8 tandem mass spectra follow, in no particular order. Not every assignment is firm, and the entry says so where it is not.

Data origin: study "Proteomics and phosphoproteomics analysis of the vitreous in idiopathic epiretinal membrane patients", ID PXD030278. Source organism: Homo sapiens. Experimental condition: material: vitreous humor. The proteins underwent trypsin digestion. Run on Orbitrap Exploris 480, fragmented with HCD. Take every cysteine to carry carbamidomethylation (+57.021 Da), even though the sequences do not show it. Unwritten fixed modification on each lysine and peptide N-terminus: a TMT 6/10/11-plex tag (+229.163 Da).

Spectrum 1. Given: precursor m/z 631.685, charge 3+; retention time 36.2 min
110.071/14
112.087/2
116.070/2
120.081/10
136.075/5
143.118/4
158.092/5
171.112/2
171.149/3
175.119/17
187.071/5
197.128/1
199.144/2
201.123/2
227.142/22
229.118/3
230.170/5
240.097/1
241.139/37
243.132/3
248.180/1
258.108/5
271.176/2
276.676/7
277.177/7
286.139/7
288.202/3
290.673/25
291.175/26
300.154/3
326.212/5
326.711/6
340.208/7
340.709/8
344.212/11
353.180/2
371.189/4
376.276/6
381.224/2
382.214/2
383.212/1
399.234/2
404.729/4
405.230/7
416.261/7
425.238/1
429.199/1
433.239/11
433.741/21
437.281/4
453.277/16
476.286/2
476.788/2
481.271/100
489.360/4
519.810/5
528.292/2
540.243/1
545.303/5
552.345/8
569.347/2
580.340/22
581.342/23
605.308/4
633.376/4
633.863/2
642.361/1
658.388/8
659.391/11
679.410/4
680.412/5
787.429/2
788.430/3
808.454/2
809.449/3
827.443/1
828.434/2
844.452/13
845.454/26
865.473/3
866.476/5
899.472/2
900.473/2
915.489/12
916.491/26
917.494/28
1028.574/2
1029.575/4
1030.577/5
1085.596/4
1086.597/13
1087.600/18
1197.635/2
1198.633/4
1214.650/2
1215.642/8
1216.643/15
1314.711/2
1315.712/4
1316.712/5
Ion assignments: 340.208 is y4++, 376.276 is y1, 404.729 is y5++, 679.410 is y4, 808.454 is y5, 1085.596 is b8, 1197.635 is b9-NH3, 1214.650 is b9, 1315.712 is b10, 1316.712 is b10 M+1
Candidate: ENLSPTTIETAMK
Estimated probability: 80%

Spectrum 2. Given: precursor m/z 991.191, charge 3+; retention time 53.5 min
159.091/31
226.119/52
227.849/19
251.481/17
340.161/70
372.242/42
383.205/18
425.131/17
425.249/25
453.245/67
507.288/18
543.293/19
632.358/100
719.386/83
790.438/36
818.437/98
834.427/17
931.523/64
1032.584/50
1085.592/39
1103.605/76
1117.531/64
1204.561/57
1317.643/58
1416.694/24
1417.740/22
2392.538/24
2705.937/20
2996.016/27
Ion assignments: 159.091 is immonium W, 226.119 is int(PQ), 340.161 is int(PQN), 372.242 is b2, 453.245 is int(PQNL), 632.358 is b4, 719.386 is y6, 790.438 is a5, 818.437 is b5, 931.523 is b6, 1085.592 is b8-H2O, 1103.605 is b8, 1117.531 is y10, 1204.561 is y11, 1317.643 is y12
Candidate: AAPYWITAPQNLVLSPGEDGTLICR
Estimated probability: 99%
Explained intensity: 75%

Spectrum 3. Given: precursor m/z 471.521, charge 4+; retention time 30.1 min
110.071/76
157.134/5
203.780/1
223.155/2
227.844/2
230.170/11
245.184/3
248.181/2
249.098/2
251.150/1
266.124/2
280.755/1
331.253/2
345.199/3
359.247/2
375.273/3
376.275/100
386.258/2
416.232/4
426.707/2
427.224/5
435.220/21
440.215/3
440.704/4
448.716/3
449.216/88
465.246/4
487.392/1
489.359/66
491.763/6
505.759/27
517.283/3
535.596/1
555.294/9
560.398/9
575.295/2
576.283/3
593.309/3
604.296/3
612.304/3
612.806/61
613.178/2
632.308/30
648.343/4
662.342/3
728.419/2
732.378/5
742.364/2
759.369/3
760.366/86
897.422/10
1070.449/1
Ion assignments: 110.071 is immonium H, 223.155 is int(HI-CO), 230.170 is intact tag, 245.184 is y2++, 251.150 is int(HI), 266.124 is int(QH), 345.199 is b1, 359.247 is y1-NH3, 376.275 is y1, 416.232 is b2, 440.215 is b6-H2O++, 440.704 is b6-NH3++, 449.216 is b6++, 465.246 is int(HIVD), 489.359 is y2, 505.759 is b7++, 517.283 is b3, 555.294 is b8++, 560.398 is y3, 604.296 is b9-NH3++, 612.806 is b9++, 632.308 is b4, 662.342 is b10++, 742.364 is b5-H2O, 760.366 is b5, 897.422 is b6
Candidate: DATDQHIVDVALK
Estimated probability: 99%
Explained intensity: 87%

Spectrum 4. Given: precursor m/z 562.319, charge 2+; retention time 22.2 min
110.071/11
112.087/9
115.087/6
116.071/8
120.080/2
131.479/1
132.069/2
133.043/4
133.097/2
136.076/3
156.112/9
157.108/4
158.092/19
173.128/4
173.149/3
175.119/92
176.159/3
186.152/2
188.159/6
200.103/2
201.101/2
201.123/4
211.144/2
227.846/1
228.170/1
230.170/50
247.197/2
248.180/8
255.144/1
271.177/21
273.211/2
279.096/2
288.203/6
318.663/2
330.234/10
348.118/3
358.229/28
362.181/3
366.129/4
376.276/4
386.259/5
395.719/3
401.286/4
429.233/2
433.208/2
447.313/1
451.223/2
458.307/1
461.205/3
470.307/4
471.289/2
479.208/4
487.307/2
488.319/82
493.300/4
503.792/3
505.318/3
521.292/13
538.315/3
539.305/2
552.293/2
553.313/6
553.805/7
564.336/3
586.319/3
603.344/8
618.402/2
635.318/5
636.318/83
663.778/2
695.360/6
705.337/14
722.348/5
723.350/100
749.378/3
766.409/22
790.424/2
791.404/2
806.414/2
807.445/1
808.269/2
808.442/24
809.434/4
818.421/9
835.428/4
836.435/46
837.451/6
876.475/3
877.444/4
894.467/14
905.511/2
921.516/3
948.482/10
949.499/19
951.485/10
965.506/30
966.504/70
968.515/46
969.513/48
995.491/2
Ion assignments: 112.087 is immonium R-NH3, 136.076 is immonium Y, 157.108 is y1-H2O, 158.092 is y1-NH3, 173.128 is int(SI-CO), 175.119 is y1, 201.123 is int(SI), 230.170 is intact tag, 271.177 is y2-NH3, 279.096 is int(YD), 288.203 is y2, 330.234 is a1, 348.118 is int(YDS-H2O), 358.229 is b1, 366.129 is int(YDS), 401.286 is y3, 429.233 is int(DSIL), 470.307 is y4-H2O, 471.289 is y4-NH3, 488.319 is y4, 493.300 is a2, 521.292 is b2, 553.313 is precursor-H2O++, 553.805 is precursor-NH3++, 586.319 is y5-NH3, 603.344 is y5, 636.318 is b3, 695.360 is a4, 705.337 is b4-H2O, 723.350 is b4, 749.378 is y6-NH3, 766.409 is y6, 808.442 is a5, 818.421 is b5-H2O, 836.435 is b5
Candidate: QYDSILR
Estimated probability: 99%
Explained intensity: 62%

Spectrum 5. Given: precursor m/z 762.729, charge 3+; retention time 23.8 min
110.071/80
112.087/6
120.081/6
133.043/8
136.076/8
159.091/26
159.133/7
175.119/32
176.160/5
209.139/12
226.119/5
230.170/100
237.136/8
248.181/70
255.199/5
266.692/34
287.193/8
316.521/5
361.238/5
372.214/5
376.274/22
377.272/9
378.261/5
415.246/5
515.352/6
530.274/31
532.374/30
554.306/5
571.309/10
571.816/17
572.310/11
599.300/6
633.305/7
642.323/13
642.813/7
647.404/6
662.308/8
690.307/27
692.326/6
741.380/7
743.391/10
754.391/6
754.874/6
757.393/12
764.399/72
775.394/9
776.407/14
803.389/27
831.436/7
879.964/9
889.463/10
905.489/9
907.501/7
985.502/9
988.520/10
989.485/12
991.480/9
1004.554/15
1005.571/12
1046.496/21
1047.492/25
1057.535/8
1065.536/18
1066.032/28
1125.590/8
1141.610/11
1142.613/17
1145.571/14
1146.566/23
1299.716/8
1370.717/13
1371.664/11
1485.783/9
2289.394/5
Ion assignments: 110.071 is immonium H, 112.087 is immonium R-NH3, 133.043 is immonium C(cam), 159.091 is immonium W, 175.119 is y1, 230.170 is intact tag, 266.692 is y2++, 287.193 is b1, 415.246 is b2, 515.352 is y2-NH3, 530.274 is b3, 532.374 is y2, 571.309 is y7++, 633.305 is b9-NH3++, 647.404 is y3, 662.308 is a4, 690.307 is b4, 775.394 is a5, 803.389 is b5, 905.489 is y5, 989.485 is b6, 991.480 is y14-H2O++, 1004.554 is y6, 1046.496 is b7, 1047.492 is b7 M+1, 1141.610 is y7, 1145.571 is b8
Candidate: GQDCIWGVHVEEDKR
Estimated probability: 99%
Explained intensity: 50%

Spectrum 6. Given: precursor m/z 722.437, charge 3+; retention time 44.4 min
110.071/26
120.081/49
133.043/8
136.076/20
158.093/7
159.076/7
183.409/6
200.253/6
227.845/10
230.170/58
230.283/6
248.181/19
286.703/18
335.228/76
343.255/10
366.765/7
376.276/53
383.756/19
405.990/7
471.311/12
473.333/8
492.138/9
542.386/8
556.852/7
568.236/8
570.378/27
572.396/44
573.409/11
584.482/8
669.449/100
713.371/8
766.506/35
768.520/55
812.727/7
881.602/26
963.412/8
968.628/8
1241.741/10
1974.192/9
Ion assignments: 159.076 is int(SA), 230.170 is intact tag, 286.703 is y3++, 335.228 is y4++, 343.255 is b1, 376.276 is y1, 383.756 is y5++, 471.311 is b2, 542.386 is a3, 570.378 is b3, 572.396 is y3, 669.449 is b4, 766.506 is y5, 768.520 is b5, 881.602 is b6, 968.628 is b7, 1241.741 is b10
Candidate: IQVVVLSASDASPPPVK
Estimated probability: 99%
Explained intensity: 69%

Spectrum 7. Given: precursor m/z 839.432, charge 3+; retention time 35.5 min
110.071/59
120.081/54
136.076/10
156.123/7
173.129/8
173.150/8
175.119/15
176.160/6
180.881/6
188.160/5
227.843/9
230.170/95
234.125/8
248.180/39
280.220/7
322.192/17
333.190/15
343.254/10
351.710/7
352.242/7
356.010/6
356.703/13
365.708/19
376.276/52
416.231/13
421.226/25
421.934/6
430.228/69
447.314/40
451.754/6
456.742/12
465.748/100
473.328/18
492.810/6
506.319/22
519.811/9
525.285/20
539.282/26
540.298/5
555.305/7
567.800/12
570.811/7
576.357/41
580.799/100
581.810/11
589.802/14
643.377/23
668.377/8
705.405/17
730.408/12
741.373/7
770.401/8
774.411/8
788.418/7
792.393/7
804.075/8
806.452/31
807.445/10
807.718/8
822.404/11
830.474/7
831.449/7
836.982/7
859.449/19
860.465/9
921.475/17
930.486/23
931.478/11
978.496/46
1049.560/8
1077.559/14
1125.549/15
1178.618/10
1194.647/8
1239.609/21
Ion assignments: 110.071 is immonium H, 120.081 is immonium F, 136.076 is immonium Y, 230.170 is intact tag, 322.192 is b3++, 343.254 is b1, 356.703 is b4-H2O++, 365.708 is b4++, 376.276 is y1, 421.226 is b5-H2O++, 430.228 is b5++, 447.314 is y2, 456.742 is b6-H2O++, 465.748 is b6++, 506.319 is b2, 539.282 is b7++, 576.357 is y3, 580.799 is b8-H2O++, 589.802 is b8++, 643.377 is b3, 705.405 is y4, 730.408 is b4, 806.452 is y5, 859.449 is b5, 921.475 is y6, 930.486 is b6, 978.496 is y7, 1049.560 is a7, 1077.559 is b7, 1178.618 is b8, 1239.609 is y9
Candidate: LYHSEAFTVNFGDTEEAK
Estimated probability: 99%
Explained intensity: 71%

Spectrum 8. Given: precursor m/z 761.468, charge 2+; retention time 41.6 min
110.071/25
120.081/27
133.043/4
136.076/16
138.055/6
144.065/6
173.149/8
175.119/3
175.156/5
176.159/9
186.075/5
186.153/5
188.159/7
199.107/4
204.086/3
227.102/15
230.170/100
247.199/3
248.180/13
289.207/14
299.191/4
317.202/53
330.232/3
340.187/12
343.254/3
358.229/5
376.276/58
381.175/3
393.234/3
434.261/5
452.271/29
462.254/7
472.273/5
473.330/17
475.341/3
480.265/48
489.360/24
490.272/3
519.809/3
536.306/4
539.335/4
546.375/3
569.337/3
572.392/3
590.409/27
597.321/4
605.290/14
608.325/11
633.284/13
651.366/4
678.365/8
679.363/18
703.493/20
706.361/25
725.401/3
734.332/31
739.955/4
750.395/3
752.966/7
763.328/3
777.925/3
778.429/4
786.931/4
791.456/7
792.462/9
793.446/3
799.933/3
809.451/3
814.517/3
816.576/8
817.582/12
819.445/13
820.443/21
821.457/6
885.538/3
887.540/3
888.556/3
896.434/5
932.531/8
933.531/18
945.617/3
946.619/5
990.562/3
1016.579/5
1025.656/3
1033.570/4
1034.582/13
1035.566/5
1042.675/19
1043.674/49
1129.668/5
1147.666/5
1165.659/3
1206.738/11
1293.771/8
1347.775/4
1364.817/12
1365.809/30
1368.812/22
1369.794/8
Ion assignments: 136.076 is immonium Y, 230.170 is intact tag, 289.207 is a1, 317.202 is b1, 340.187 is int(PEI), 376.276 is y1, 452.271 is a2, 462.254 is b2-H2O, 480.265 is b2, 489.360 is y2, 572.392 is y3-H2O, 590.409 is y3, 678.365 is a4, 703.493 is y4, 706.361 is b4, 816.576 is y5, 819.445 is b5, 932.531 is b6, 945.617 is y6, 1033.570 is b7, 1042.675 is y7
Candidate: SYPEILTLK
Estimated probability: 99%
Explained intensity: 44%